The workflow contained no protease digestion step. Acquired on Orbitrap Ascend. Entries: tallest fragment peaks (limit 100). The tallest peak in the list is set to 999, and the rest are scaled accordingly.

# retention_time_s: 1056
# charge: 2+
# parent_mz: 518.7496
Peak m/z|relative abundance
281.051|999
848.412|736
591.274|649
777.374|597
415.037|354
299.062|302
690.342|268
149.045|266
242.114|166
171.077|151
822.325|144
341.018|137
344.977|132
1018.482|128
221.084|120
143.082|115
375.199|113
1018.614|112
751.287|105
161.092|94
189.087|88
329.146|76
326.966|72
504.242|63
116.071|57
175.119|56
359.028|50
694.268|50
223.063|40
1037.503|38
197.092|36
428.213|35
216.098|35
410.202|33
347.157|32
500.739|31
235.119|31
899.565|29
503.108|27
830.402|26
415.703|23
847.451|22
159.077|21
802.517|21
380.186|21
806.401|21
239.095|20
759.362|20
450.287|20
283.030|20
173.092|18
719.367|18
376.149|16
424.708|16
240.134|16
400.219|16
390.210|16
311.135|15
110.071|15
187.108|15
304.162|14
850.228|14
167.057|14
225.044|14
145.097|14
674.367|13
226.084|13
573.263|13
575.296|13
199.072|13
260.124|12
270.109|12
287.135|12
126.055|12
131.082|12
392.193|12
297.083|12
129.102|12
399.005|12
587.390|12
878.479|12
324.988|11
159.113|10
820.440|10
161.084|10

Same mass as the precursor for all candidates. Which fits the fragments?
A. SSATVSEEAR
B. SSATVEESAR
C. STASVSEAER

C. b and y ions that find a matching peak: 6 for A, 4 for B and 12 for C.

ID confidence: firm, 99%
Fragment ions: 848.412: y8 | 591.274: y5 | 777.374: y7 | 690.342: y6 | 242.114: b3-18 | 171.077: b2-18 | 375.199: y3 | 161.092: a2 | 189.087: b2 | 329.146: b4-18 | 504.242: y4 | 175.119: y1 | 428.213: b5-18 | 347.157: b4 | 830.402: y8-18 | 415.703: y8-18^2+ | 159.077: internal-AS | 380.186: y7-18^2+ | 759.362: y7-18 | 173.092: internal-TA | 424.708: y8^2+ | 187.108: internal-SV | 304.162: y2 | 145.097: internal-TA-28 | 573.263: y5-18 | 260.124: b3 | 287.135: y2-17 | 131.082: internal-AS-28 | 159.113: internal-SV-28